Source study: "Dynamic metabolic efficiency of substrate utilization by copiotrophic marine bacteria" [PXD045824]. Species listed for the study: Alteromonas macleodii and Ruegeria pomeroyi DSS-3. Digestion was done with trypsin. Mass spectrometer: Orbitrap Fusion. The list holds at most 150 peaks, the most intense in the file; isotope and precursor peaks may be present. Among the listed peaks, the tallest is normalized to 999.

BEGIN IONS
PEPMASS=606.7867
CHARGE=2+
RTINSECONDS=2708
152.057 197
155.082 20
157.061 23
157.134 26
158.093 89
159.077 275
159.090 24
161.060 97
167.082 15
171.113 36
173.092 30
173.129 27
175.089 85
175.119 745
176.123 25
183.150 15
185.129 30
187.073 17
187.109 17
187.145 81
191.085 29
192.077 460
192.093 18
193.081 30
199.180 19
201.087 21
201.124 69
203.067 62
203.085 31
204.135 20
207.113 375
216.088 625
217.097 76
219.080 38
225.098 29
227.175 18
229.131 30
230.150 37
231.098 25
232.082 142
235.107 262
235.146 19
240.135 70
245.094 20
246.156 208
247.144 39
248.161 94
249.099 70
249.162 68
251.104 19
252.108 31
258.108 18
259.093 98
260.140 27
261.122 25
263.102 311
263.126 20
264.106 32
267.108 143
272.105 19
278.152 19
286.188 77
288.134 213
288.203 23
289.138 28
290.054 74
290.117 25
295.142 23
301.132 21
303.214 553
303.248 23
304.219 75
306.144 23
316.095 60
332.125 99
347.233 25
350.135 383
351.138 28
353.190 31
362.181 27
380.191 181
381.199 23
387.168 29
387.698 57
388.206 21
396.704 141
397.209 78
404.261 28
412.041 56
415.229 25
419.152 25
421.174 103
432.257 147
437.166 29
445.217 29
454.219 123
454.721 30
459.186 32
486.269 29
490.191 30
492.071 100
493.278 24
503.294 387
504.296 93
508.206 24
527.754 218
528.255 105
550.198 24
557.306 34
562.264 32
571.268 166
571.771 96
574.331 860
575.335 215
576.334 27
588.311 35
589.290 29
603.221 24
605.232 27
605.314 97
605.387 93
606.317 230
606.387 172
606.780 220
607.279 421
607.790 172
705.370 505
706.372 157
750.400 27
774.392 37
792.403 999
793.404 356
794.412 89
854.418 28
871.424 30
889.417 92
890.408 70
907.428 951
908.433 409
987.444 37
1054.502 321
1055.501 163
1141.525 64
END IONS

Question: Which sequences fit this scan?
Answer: ASFDSMAAEKR (0.99)

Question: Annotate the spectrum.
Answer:
y1-NH3 158.093
b2 159.077
internal AE-CO 173.092
internal MA-CO 175.089
y1 175.119
y1 isotope 176.123
internal SM-CO 191.085
internal AE 201.087
internal DS 203.067
internal MA 203.085
internal SF-CO 207.113
internal SF-H2O 217.097
internal SM 219.080
internal SF 235.107
internal FD 263.102
internal FD isotope 264.106
internal SMA-H2O 272.105
a3 278.152
y2-NH3 286.188
b3-H2O 288.134
b3-H2O isotope 289.138
internal SMA 290.117
y2 303.214
y2 isotope 304.219
b3 306.144
internal SFD-H2O 332.125
internal SFD 350.135
internal SFD isotope 351.138
y6++ 353.190
y7-H2O++ 387.698
y7++ 396.704
y7++ isotope 397.209
y3-NH3 415.229
b4 421.174
y3 432.257
internal SFDS 437.166
y8-H2O++ 445.217
y8++ 454.219
y8++ isotope 454.721
y4-NH3 486.269
b5-H2O 490.191
y4 503.294
y4 isotope 504.296
b5 508.206
y9++ 527.754
y9++ isotope 528.255
y5-NH3 557.306
y10-H2O++ 562.264
y10++ 571.268
y10++ isotope 571.771
y5 574.331
y5 isotope 575.335
y5 2nd isotope 576.334
y6 705.370
y6 isotope 706.372
y7-H2O 774.392
y7 792.403
y7 isotope 793.404
y7 2nd isotope 794.412
y8-H2O 889.417
y8-NH3 890.408
y8 907.428
y8 isotope 908.433
y9 1054.502
y9 isotope 1055.501
y10 1141.525

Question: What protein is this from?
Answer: DNA mismatch repair protein MutS (mutS, Q5LWH0, Ruegeria pomeroyi), residues 204 to 214.

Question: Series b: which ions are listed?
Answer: b2, b3, b4 and b5.

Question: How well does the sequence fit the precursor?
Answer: m/z calculated: 606.7875. Resulting error: -1.3 ppm.